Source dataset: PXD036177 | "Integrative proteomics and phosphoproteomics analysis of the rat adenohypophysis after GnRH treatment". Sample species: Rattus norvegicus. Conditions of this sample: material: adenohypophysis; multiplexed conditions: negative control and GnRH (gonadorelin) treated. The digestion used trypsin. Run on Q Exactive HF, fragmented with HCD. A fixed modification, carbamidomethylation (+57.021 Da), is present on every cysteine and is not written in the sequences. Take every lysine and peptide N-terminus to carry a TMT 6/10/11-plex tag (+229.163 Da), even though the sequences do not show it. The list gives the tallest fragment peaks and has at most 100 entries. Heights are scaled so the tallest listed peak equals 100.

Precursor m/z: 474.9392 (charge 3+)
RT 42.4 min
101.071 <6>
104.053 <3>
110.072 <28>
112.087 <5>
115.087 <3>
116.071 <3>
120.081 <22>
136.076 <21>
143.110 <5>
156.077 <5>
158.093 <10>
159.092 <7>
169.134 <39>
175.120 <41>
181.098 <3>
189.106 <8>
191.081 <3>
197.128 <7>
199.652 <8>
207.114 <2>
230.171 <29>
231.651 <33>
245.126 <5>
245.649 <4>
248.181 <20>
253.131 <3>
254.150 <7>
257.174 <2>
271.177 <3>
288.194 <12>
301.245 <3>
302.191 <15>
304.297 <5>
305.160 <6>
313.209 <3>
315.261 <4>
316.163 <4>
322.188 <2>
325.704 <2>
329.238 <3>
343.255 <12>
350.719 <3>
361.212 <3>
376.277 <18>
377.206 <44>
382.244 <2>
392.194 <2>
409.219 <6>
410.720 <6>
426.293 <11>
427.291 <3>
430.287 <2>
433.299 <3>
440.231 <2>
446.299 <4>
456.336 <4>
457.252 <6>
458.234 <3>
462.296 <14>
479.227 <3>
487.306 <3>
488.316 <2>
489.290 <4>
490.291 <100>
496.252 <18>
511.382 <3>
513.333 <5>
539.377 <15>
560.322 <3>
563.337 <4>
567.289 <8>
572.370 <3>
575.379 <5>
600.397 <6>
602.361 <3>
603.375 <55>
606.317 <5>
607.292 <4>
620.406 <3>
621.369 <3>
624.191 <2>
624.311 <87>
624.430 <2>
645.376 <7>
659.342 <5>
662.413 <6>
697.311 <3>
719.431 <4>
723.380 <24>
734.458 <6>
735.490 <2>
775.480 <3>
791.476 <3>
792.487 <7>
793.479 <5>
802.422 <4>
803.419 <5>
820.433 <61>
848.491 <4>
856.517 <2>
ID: M[Oxidation]LLHQRSHR
Posterior probability: 75%
Neutral mass: 1421.796 Da
Peaks accounted for: y1 = 175.12, y6 = 820.43, y6 2+ = 410.72, b1 = 377.21, b2 = 490.29, b3 = 603.38, y1-NH3 = 158.09, y6-H2O = 802.42, b2-CH4SO = 426.29, b3-CH4SO = 539.38, a2 = 462.30, a3 = 575.38, imm(Q) = 101.07, imm(M) = 104.05, imm(H) = 110.07, imm(R-NH3) = 112.09, cleaved tag = 230.17